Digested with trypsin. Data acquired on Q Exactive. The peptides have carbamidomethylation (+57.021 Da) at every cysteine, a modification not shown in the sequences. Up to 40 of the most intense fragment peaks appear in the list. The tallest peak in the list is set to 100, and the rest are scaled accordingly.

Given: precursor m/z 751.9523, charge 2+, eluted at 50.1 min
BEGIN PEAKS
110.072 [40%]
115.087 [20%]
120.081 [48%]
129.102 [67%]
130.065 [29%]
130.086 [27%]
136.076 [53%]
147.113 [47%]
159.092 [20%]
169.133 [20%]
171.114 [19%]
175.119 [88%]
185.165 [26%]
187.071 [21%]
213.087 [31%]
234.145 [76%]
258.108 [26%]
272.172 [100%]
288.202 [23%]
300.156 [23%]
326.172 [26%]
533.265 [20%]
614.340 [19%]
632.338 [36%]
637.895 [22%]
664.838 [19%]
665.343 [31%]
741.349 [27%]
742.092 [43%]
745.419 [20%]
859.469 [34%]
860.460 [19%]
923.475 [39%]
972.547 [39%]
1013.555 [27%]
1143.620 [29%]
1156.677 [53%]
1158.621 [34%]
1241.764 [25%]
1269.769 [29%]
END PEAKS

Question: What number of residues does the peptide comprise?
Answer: Length: 13 residues.

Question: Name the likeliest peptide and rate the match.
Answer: LDTYIRPLIAISK 98%

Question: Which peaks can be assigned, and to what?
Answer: 234.145 y2, 129.102 y1-H2O, 1156.677 b10, 136.076 immonium Y, 147.113 y1, 972.547 b8, 859.469 b7, 1269.769 b11, 130.086 y1-NH3, 1241.764 a11, 637.895 y11(2+)

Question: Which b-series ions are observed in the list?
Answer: b7, b8, b10 and b11.

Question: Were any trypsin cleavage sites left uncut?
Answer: No site was missed.

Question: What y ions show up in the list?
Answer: y1, y2 and y11.

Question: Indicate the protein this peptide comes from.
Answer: Fructose-bisphosphate aldolase (fbaA, Q0RBA8), residues 102 to 114.